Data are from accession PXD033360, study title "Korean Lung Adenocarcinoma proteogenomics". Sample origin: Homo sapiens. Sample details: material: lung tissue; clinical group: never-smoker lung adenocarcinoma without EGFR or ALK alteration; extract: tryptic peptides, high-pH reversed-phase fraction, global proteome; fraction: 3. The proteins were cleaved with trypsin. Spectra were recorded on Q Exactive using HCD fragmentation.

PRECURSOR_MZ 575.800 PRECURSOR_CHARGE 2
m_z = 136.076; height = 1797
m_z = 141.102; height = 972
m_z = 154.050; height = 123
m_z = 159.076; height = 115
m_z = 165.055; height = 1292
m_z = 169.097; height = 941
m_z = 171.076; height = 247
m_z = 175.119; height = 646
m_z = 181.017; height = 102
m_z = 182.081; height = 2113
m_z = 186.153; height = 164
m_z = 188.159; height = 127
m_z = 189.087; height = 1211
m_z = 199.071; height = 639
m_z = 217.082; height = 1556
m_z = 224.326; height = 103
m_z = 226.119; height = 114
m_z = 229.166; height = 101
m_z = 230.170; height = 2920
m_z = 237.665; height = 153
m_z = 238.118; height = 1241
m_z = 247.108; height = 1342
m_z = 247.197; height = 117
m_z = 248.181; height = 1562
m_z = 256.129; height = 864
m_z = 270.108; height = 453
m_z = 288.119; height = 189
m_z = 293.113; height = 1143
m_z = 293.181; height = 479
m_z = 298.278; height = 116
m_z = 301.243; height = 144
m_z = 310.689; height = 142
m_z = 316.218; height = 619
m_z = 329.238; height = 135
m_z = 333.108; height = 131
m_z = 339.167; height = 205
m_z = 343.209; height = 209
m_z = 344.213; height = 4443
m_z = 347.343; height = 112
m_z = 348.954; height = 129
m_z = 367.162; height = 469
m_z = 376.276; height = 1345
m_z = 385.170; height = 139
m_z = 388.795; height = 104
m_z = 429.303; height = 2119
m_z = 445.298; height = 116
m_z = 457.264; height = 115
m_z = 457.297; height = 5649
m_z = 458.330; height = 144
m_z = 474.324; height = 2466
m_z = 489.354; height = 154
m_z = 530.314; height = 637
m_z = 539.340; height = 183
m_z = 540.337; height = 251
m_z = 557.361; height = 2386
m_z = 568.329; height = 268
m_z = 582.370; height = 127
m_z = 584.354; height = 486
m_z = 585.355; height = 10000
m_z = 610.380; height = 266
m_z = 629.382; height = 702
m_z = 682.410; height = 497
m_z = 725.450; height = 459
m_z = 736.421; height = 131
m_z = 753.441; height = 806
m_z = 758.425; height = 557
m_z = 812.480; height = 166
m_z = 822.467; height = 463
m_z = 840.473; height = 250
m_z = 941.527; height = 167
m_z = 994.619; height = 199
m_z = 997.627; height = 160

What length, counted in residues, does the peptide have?
Residues: 8.

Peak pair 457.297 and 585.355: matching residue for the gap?
The gap amounts to 128.058; the matching residue is glutamine (Q) at residue mass 128.059.

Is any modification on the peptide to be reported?
Yes, it has a TMT 6/10/11-plex tag on the N-terminus.

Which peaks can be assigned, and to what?
585.355 → b3
457.297 → b2
344.213 → b1
230.170 → cleaved tag
557.361 → a3
429.303 → a2
182.081 → y1
136.076 → imm. Y
217.082 → int. SE
238.118 → int. PAS-H2O
189.087 → int. SE-CO
293.113 → y2-H2O
141.102 → int. PA-CO
169.097 → int. PA
256.129 → int. PAS
753.441 → b5
199.071 → int. SE-H2O
316.218 → a1
682.410 → b4
822.467 → b6-H2O
725.450 → a5
270.108 → int. ASE-H2O
568.329 → b3-NH3
840.473 → b6
288.119 → int. ASE
812.480 → a6
385.170 → int. PASE
736.421 → b5-NH3
159.076 → int. AS
226.119 → int. QP

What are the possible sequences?
[+229.1629]-NLQPASEY
Posterior probability: 99%